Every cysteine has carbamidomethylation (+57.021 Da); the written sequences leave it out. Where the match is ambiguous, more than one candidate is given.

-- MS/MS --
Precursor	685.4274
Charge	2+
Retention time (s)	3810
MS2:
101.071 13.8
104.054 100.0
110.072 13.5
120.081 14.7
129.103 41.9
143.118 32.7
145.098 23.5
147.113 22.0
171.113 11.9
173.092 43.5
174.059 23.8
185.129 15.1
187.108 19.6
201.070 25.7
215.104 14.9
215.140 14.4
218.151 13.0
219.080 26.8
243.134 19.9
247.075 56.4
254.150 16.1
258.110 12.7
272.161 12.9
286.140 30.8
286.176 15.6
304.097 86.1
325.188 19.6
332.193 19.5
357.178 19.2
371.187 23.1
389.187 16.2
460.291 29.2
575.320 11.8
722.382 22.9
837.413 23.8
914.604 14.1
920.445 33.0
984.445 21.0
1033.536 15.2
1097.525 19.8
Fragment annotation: 147.113 y1 +K, 914.604 y9, 215.104 b2 +DV, 286.140 b3 +A, 357.178 b4 +A, 129.103 y1-H2O, 187.108 a2
Possible identities:
* DVAAVASLAAILKK - strong
Precursor error: +4.5 ppm | Intensity explained: 16% | From protein: Paraslipin (FUT82_15255, A0A0B7H044) | Residues: 285-298 | Observed mass: 1368.840 Da
Apparently also in the isolation window: MDGITALEQIM[Oxidation]DFDKNAK (3+), giving 218.151 y2, 247.075 b2, 304.097 b3, 332.193 y3, 460.291 y4, 575.320 y5, 722.382 y6, 837.413 y7, 984.445 y8, 1097.525 y9

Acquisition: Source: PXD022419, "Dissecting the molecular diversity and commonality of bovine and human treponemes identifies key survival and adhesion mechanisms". Experimental condition: material: cell pellet. The peptides come from proteins digested with trypsin. MS instrument: Q Exactive.